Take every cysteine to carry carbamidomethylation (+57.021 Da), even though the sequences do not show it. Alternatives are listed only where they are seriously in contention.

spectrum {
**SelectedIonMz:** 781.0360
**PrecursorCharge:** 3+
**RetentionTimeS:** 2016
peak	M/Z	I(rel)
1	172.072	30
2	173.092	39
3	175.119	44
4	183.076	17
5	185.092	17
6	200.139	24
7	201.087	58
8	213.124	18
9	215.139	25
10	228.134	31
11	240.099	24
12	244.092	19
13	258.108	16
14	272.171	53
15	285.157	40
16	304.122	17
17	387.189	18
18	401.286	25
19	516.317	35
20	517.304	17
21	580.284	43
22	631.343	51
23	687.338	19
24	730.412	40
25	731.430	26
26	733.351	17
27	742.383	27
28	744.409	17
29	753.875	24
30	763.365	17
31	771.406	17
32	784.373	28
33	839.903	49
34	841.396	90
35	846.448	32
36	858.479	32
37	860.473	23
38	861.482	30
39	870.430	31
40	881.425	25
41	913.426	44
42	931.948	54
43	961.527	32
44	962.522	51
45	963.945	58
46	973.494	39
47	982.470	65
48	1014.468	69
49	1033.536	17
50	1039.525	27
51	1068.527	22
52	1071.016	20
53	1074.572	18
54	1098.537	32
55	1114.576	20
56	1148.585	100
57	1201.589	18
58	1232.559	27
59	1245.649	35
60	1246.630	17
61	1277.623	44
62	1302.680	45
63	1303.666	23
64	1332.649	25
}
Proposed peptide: EALTTM[+15.9949]GDRFTEDQVDDILR (0.99)
Monoisotopic mass: 2340.0904 Da; Error: -1.8 ppm; Bond coverage: 13 of 19; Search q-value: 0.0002; Stretches of unproven order: E1-A2, G7-D8, R9-E12
What each peak is:
173.092: a2
175.119: y1
183.076: b2-H2O
201.087: b2
401.286: y3
516.317: y4
631.343: y5
730.412: y6
753.875: y12 2+
839.903: y14 2+
858.479: y7
881.425: y15-CH4SO 2+
913.426: y15 2+
931.948: y16-CH4SO 2+
963.945: y16 2+
973.494: y8
982.470: y17-CH4SO 2+
1014.468: y17 2+
1071.016: y18 2+
1332.649: y11-H2O

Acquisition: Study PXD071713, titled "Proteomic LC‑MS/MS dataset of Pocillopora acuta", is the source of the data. Sample organism: Pocillopora acuta. Recorded for this sample: material: whole larvae (pool of 10); time: planula larva. The protease used was trypsin. Acquisition: HCD on Q Exactive HF.